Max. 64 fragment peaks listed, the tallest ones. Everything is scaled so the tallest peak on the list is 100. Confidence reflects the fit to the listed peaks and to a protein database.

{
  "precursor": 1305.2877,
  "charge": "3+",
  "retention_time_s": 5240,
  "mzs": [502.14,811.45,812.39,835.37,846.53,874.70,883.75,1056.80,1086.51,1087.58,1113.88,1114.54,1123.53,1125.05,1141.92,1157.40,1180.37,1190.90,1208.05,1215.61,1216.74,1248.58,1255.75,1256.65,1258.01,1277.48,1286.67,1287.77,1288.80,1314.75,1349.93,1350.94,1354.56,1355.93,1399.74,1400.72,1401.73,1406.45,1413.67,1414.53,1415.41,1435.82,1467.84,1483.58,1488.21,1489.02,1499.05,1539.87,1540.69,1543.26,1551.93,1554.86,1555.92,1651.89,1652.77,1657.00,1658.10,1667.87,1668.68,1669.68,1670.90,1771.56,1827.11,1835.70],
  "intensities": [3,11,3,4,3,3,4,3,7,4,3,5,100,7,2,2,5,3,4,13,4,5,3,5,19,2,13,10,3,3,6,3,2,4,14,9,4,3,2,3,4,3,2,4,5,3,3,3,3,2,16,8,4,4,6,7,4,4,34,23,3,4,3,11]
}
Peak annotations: {"y4": 502.14, "y7": 811.45, "y9": 1086.51, "y10": 1215.61, "y11": 1286.67, "y12": 1399.74, "y15": 1657.00, "b7": 835.37, "b9": 1123.53, "b11": 1354.56, "b12": 1483.58, "b13": 1554.86, "b22++": 1258.01, "b23++": 1314.75, "b25++": 1414.53, "b26++": 1488.21, "b27++": 1551.93, "b32++": 1835.70, "y7 isotope": 812.39, "y9 isotope": 1087.58, "y10 isotope": 1216.74, "y11 isotope": 1287.77, "y12 isotope": 1400.72, "b13 isotope": 1555.92, "y15 isotope": 1658.10}
Possible sequences: {"KYEATLEKC[Carbamidomethyl]C[Carbamidomethyl]AEAN[Deamidated]PPAC[Carbamidomethyl]YGTVLAEFQPLVEEPK": "40%"}
Neutral mass: 3912.841 Da

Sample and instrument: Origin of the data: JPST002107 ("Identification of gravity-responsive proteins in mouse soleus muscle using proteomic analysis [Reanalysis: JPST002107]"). Organism: Mus musculus. Protease: trypsin. For these measurements the instrument was LTQ Orbitrap Elite and fragmentation was done by CID. Fragment tolerance: 0.5 m/z.